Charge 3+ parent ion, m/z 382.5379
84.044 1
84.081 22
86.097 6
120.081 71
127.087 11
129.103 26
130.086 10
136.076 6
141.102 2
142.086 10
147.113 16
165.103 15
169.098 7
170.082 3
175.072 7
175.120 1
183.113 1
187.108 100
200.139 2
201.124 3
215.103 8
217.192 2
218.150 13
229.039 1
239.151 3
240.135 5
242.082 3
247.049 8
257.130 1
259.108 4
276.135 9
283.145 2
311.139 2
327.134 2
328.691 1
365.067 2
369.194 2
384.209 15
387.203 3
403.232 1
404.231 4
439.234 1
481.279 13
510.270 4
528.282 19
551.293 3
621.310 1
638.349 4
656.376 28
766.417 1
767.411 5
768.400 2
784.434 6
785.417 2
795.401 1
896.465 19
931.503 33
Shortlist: {"DVFQKFYAK": 0.99}
Precursor error: +0.2 ppm
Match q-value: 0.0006
Species: Homo sapiens
Precursor neutral mass: 1144.592 Da
Interpreted peaks:
mz,ion
187.108,a2
120.081,immonium F
931.503,y7
656.376,y5
129.103,y1-H2O
84.081,immonium K-NH3
528.282,y4
147.113,y1
384.209,y6-NH3²⁺
218.150,y2
130.086,y1-NH3
276.135,int. FQ
215.103,b2
784.434,y6
136.076,immonium Y
767.411,y6-NH3
510.270,y4-H2O
404.231,int. FQK
201.124,y2-NH3
311.139,int. FY
283.145,int. FY-CO
200.139,y2-H2O
439.234,int. KFY
84.044,immonium Q-NH3
328.691,y5²⁺

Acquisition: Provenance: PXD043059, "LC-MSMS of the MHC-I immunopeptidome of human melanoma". The sample comes from Homo sapiens. Recorded for this sample: extract: MHC class I immunoprecipitated peptides. Take into account that no protease digestion was applied to these peptides. The mass spectrometer used for acquisition was orbitrap.